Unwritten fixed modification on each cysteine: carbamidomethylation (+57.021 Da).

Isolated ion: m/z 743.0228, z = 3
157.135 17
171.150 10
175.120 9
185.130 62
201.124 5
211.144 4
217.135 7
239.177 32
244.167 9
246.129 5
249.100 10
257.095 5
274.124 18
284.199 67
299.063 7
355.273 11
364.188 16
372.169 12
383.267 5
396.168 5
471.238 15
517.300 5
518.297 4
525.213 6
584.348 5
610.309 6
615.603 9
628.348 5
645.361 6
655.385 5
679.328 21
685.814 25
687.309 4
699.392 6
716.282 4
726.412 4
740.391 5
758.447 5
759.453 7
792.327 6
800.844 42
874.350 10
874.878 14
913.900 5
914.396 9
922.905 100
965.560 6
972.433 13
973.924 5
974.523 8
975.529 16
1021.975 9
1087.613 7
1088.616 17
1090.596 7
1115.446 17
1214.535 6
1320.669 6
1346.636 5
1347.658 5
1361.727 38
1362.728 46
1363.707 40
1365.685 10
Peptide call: IAVVPFN[+0.9840]DRVPAACCMYSR, 90%
Mods: deamidation on N7 | Molecular formula: C96H151N27O28S3 | Calculated monoisotopic mass: 2226.0384 Da | Precursor mass error: +3.7 ppm | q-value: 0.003 | Protein match: Putative salivary protein (8037993, Q4PN05) | Location: 135-153 | Neutral mass: 2226.047 Da | Stretches of unproven order: I1-A2, P5-F6, N7-D8, R9-V10, P11-C14, C15-S18
Peak assignments:
922.905: y15++
284.199: b3
185.130: b2
800.844: y13++
685.814: y11++
1115.446: y9
157.135: a2
972.433: y16++
355.273: a4
914.396: y15-NH3++
1021.975: y17++
175.120: y1
792.327: y13-NH3++
383.267: b4
913.900: y15-H2O++
716.282: y5

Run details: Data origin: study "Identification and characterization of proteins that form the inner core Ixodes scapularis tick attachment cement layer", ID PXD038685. The study covers Ixodes scapularis and Oryctolagus cuniculus. Experimental condition: extract: urea protein extract, trypsin digest. Cleaved with trypsin. Which instrument? Q Exactive HF.